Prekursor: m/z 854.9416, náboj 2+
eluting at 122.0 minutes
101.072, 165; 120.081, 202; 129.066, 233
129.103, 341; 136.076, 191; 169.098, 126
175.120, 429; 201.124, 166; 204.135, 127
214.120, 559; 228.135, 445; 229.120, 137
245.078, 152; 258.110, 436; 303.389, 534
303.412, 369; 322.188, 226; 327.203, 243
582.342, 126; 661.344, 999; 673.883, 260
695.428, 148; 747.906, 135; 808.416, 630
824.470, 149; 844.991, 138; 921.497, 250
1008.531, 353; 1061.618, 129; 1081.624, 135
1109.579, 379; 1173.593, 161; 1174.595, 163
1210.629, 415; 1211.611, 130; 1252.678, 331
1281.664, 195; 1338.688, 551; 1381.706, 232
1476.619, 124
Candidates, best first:
* GAEIGATTSLFPFNQR (confidence 99%)
Modifications: none
Theoretical neutral mass: 1707.8580 Da
Precursor mass error: +6.2 ppm
Intensity explained: 48%
Bonds covered: 11 of 15
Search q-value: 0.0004
Taxon: Drosophila melanogaster
Measured neutral mass: 1707.869 Da
Residues the ladder does not order: G1-A2, P12-Q15
Fragment assignments: a2 (101.072); immonium F (120.081); b2 (129.066); y1 (175.120); internal SL (201.124); b3 (258.110); y5 (661.344); y6 (808.416); y7 (921.497); y8 (1008.531); y9 (1109.579); y10 (1210.629); y11 (1281.664); y12 (1338.688)

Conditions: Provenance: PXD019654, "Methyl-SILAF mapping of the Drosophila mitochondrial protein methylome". The material is from Drosophila melanogaster. Protein cleavage by trypsin. MS/MS fragmentation: HCD.